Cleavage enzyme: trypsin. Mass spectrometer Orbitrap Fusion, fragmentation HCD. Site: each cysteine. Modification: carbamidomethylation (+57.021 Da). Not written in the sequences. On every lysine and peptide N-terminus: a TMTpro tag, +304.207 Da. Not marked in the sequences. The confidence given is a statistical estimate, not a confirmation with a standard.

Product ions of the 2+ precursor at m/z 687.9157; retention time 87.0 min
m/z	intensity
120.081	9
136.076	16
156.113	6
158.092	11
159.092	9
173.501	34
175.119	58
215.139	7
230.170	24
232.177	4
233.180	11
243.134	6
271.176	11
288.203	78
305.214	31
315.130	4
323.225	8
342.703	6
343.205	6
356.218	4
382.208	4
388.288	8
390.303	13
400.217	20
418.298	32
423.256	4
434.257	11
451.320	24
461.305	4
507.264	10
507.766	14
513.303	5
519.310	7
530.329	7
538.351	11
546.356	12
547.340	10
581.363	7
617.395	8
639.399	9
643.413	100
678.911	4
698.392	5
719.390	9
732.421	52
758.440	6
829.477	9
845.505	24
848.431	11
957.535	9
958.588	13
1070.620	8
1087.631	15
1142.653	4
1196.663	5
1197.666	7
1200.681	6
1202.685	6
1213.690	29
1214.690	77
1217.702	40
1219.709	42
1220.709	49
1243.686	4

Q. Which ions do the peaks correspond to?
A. 175.119 y1 +R; 288.203 y2 +L; 530.329 y4 +LE; 643.413 y5 +L; 758.440 y6 +D; 829.477 y7 +A; 957.535 y8 +Q; 418.298 b1 +L; 546.356 b2 +Q; 617.395 b3 +A; 732.421 b4 +D; 845.505 b5 +L; 958.588 b6 +L; 1087.631 b7 +E; 158.092 y1-NH3; 271.176 y2-NH3; 400.217 y3-NH3; 513.303 y4-NH3; 390.303 a1; 678.911 p-H2O++; 215.139 internal LE-CO; 243.134 internal LE; 315.130 internal QAD; 356.218 internal LLE; 305.214 intact tag

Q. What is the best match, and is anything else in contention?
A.
1) LQADLLELR 99%

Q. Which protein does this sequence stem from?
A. peptidylprolyl isomerase (Fkbp15, A0A8I6A7U0), residues 690 to 698.

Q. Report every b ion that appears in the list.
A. b1, b2, b3, b4, b5, b6 and b7.

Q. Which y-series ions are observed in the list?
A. y1, y2, y4, y5, y6, y7 and y8.

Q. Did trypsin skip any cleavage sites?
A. Zero.